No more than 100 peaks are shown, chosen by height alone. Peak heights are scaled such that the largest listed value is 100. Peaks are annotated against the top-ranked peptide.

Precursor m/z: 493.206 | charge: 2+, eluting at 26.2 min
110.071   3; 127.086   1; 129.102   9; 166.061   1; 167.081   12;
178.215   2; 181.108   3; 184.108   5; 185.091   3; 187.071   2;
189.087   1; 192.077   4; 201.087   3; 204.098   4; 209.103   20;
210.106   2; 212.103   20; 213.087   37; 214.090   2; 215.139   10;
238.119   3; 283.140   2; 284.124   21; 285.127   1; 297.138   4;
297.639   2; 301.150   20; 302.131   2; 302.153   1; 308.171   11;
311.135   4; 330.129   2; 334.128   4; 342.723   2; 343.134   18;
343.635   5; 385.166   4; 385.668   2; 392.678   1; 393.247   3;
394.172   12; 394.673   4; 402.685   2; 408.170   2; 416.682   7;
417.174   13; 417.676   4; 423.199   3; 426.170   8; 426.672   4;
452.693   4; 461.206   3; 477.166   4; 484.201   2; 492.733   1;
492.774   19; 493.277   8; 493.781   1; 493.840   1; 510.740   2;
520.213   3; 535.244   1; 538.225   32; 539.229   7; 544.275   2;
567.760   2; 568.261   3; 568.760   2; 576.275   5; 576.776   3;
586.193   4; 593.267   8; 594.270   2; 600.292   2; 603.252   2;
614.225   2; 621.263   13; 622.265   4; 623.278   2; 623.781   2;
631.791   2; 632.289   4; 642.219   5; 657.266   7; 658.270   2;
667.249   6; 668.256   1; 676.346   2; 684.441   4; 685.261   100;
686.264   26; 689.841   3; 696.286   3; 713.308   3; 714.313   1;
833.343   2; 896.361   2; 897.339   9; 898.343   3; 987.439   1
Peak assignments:
204.098	y(2) +NA
301.150	y(3) +P
209.103	b(2) +AH
308.171	b(3) +V
423.199	b(4) +D
212.103	b(4)++
538.225	b(5) +D
685.261	b(6) +M[+15.9949]
343.134	b(6)++
896.361	b(8) +PN
187.071	y(2)-NH3
283.140	y(3)-H2O
284.124	y(3)-NH3
713.308	y(7)-CH4SO
897.339	y(8)-NH3
520.213	b(5)-H2O
621.263	b(6)-CH4SO
667.249	b(6)-H2O
334.128	b(6)-H2O++
181.108	a(2)
657.266	a(6)
461.206	p-CH4SO++
484.201	p-H2O++
330.129	internal-VDD
477.166	internal-VDDM[+15.9949]
110.071	imm(H)
210.106	b(2) M+1
285.127	y(3)-NH3 M+1
302.153	y(3) M+1
343.635	b(6)++ M+1
539.229	b(5) M+1
622.265	b(6)-CH4SO M+1
658.270	a(6) M+1
668.256	b(6)-H2O M+1
686.264	b(6) M+1
714.313	y(7)-CH4SO M+1
898.343	y(8)-NH3 M+1
Putative peptide: AHVDDM[+15.9949]PNA (0.99)
Mods: oxidation on M6 | Molecular formula: C39H60N12O16S | Explained intensity: 57% | Backbone bonds with an ion: 7 of 8 | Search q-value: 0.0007 | Protein: Hemoglobin subunit alpha (HBA1, P69905) | Species: Homo sapiens | Neutral mass: 984.397 Da | Order not fixed by the main ion series: A1-H2

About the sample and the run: The specimen is from Homo sapiens. Sample details: extract: HLA-I bound peptides (immunoprecipitation). Digestion protocol: none (no protease). The mass spectrometer used was Orbitrap Fusion Lumos, with HCD as the fragmentation method.